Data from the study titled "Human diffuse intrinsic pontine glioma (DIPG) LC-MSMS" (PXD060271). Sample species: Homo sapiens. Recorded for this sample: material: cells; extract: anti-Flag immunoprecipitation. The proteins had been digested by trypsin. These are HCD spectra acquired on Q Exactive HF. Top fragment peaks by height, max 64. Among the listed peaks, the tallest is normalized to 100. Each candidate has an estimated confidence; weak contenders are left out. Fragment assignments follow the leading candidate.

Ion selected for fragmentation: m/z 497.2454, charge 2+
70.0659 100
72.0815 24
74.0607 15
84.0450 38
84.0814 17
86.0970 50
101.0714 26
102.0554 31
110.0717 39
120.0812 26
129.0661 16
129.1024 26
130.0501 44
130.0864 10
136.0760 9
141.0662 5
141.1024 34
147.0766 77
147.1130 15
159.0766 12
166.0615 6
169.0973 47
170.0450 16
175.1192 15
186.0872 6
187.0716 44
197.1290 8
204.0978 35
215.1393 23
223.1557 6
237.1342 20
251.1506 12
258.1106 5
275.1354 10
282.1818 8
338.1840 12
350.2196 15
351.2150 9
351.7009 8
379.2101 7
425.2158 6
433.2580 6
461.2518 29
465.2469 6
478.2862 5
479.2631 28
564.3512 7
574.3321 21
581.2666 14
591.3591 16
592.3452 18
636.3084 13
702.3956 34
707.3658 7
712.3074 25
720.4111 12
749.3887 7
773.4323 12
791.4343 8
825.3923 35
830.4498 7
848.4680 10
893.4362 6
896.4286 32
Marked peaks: immonium P 70.0659 | immonium L/I 86.0970 | b2 169.0973 | immonium E-H2O 84.0450 | y6 825.3923 | a2 141.1024 | y7 896.4286 | immonium E 102.0554 | y5 712.3074 | y1 175.1192 | y4 581.2666 | y2 338.1840 | immonium Y 136.0760 | b3 282.1818
Candidate: PALMNEYR
Estimated confidence: firm, 99%
Lower-ranked matches: n/a
Molecular formula: C43H68N12O13S
Calculated monoisotopic mass: 992.4750 Da
Mass error: +1.3 ppm
Share of listed intensity explained: 35%
Order not fixed by the main ion series: N5-E6